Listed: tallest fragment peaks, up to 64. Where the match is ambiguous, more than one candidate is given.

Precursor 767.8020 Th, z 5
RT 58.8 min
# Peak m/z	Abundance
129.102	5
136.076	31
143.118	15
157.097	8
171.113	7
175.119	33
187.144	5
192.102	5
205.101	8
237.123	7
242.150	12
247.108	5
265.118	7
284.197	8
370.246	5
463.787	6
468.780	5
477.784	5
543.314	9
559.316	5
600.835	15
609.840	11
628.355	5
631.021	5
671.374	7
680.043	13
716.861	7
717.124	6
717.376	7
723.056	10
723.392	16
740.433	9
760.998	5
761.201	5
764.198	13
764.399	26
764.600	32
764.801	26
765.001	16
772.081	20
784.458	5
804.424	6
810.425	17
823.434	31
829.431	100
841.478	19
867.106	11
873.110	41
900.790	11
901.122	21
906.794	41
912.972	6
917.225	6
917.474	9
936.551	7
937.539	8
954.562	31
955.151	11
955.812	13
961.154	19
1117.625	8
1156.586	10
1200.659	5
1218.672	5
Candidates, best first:
- GILQKAETLYTMGDFEFALVFYHRGYKLRPDR (highly likely, 90%)
Modifications: none
Formula: C178H268N46O47S
Intensity explained: 75%
Organism: Homo sapiens
Precursor neutral mass: 3833.974 Da
Residues whose order the peaks leave open: G1-I2, Q4-E7, A18-V20, F21-D31
Peak assignments:
m/z 175.119: y1
m/z 804.424: y12++
m/z 631.021: y15+++
m/z 680.043: y16+++
m/z 723.056: y17+++
m/z 772.081: y18+++
m/z 810.425: y19+++
m/z 829.431: y20+++
m/z 873.110: y21+++
m/z 906.794: y22+++
m/z 961.154: y23+++
m/z 171.113: b2
m/z 284.197: b3
m/z 740.433: b7
m/z 841.478: b8
m/z 954.562: b9
m/z 477.784: b9++
m/z 1117.625: b10
m/z 559.316: b10++
m/z 1218.672: b11
m/z 609.840: b11++
m/z 936.551: b9-H2O
m/z 937.539: b9-NH3
m/z 468.780: b9-H2O++
m/z 1200.659: b11-H2O
m/z 600.835: b11-H2O++
m/z 143.118: a2
m/z 764.198: p-H2O^5
m/z 764.399: p-NH3^5
m/z 237.123: internal-YT-CO
m/z 242.150: internal-LQ
m/z 247.108: internal-YT-H2O
m/z 265.118: internal-YT
m/z 370.246: internal-LQK
m/z 136.076: Y immonium
m/z 723.392: y17+++ iso1
m/z 764.600: p-NH3^5 iso1
m/z 764.801: p-NH3^5 iso2
m/z 765.001: p-NH3^5 iso3

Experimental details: The sample originates from Homo sapiens. The peptides result from digestion with trypsin. Tandem mass spectra were obtained by HCD.